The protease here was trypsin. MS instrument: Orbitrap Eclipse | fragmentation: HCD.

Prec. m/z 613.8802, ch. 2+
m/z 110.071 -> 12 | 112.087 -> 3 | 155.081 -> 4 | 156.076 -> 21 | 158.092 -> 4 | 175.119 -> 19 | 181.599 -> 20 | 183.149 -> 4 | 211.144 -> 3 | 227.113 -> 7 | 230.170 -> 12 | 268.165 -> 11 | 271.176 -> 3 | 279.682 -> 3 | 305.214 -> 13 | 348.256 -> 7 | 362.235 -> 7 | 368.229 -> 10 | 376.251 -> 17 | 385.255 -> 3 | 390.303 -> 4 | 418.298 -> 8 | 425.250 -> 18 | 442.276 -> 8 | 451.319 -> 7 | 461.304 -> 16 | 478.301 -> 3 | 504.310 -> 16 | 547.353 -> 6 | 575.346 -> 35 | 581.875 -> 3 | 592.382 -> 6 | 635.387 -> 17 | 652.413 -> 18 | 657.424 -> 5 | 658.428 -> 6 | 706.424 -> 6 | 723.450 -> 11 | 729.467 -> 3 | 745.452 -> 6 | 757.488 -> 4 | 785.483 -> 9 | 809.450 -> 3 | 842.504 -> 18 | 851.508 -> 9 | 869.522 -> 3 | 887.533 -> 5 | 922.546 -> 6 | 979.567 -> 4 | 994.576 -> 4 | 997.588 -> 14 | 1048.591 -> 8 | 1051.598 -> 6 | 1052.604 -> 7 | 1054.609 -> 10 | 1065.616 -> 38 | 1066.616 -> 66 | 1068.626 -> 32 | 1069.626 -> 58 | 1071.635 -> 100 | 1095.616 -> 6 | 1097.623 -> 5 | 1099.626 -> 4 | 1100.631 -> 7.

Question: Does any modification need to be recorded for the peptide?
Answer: Yes, list a TMTpro tag on the N-terminus.

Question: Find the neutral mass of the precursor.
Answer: 1225.746 Da; that is (m/z − 1.00728) times 2.

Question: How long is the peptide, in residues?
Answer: Residue count: 9.

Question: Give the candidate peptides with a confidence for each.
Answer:
  (tmtpro)-AQAPLGPLR | 99%

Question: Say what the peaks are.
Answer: 575.346 = b3, 175.119 = y1, 425.250 = y4-17, 652.413 = y6, 842.504 = b6, 635.387 = y6-17, 376.251 = b1, 504.310 = b2, 305.214 = intact tag, 723.450 = y7, 268.165 = internal-PLG, 368.229 = y3-17, 785.483 = b5, 851.508 = y8, 442.276 = y4, 348.256 = a1, 706.424 = y7-17, 547.353 = a3, 757.488 = a5, 158.092 = y1-17, 385.255 = y3, 112.087 = imm(R-17), 478.301 = internal-PLGPL, 271.176 = y2-17

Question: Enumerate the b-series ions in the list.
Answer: b1, b2, b3, b5 and b6.

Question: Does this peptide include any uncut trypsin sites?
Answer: No missed sites.